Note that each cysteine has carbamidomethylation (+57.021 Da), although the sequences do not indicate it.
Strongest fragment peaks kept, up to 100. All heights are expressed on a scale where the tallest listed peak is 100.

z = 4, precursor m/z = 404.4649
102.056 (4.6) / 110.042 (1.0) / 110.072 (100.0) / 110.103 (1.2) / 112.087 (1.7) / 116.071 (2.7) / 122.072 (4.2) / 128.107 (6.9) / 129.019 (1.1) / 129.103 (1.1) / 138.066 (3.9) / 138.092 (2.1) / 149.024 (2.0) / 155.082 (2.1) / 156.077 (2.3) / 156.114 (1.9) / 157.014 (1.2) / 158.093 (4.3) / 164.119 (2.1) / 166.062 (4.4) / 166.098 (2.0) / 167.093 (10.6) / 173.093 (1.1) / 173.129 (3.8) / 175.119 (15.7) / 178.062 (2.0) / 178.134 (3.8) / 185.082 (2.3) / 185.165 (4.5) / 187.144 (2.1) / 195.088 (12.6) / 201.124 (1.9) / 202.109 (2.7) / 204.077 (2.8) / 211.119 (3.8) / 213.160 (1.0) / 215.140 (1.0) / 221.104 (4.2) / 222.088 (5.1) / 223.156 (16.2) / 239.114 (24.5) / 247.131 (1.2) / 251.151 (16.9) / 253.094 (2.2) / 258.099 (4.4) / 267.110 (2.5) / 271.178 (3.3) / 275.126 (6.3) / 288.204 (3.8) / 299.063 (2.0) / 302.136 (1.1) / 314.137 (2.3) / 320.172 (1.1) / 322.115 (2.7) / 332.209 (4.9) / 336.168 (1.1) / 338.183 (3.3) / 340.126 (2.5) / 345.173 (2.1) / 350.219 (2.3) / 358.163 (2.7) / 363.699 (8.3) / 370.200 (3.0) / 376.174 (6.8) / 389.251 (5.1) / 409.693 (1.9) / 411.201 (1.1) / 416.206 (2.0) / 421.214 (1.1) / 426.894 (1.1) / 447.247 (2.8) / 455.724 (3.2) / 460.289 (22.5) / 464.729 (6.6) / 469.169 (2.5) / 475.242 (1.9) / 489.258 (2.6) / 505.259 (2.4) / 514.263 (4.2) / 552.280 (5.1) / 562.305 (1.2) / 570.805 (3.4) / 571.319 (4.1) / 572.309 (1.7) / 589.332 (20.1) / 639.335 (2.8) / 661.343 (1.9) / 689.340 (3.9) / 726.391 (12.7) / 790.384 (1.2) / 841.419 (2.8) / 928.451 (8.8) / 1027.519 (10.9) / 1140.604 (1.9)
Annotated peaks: 175.119 (y1 +R), 288.204 (y2 +L), 389.251 (y3 +T), 460.289 (y4 +A), 589.332 (y5 +E), 726.391 (y6 +H), 363.699 (y6²⁺), 841.419 (y7 +D), 421.214 (y7²⁺), 928.451 (y8 +S), 464.729 (y8²⁺), 1027.519 (y9 +V), 514.263 (y9²⁺), 1140.604 (y10 +L), 570.805 (y10²⁺), 639.335 (y11²⁺ +H), 201.124 (b2 +VT), 338.183 (b3 +H), 475.242 (b4 +H), 158.093 (y1-NH3), 271.178 (y2-NH3), 571.319 (y5-H2O), 572.309 (y5-NH3), 455.724 (y8-H2O²⁺), 505.259 (y9-H2O²⁺), 320.172 (b3-H2O), 173.129 (a2), 447.247 (a4), 155.082 (internal-AT-H2O), 173.093 (internal-AT), 185.165 (internal-LV-CO), 187.144 (internal-TL-CO), 211.119 (internal-TH-CO), 213.160 (internal-LV), 215.140 (internal-TL), 221.104 (internal-TH-H2O), 223.156 (internal-HL-CO), 239.114 (internal-TH), 247.131 (internal-HH-CO), 251.151 (internal-HL), 253.094 (internal-DH), 267.110 (internal-HE), 275.126 (internal-HH), 302.136 (internal-VSD), 322.115 (internal-SDH-H2O), 340.126 (internal-SDH), 350.219 (internal-HLV), 358.163 (internal-THH-H2O), 376.174 (internal-THH), 469.169 (internal-SDHE), 489.258 (internal-THHL), 102.056 (imm(E)), 110.072 (imm(H)), 112.087 (imm(R-NH3))
Suggested sequence: VTHHLVSDHEATLR (almost certain, 99%)
Explained intensity: 76% | Order taken from the database: V1-T2

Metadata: Sample organism: Homo sapiens. Sample details: strain: EBV-transformed B-lymphoblastoid cell line; material: cells; medium: RPMI with 10% fetal calf serum; extract: HLA-DQ bound peptides, anti-DQ affinity purification and acid elution; method: nano-LC C18, Q Exactive data-dependent acquisition, positive mode. The fragments were produced by HCD.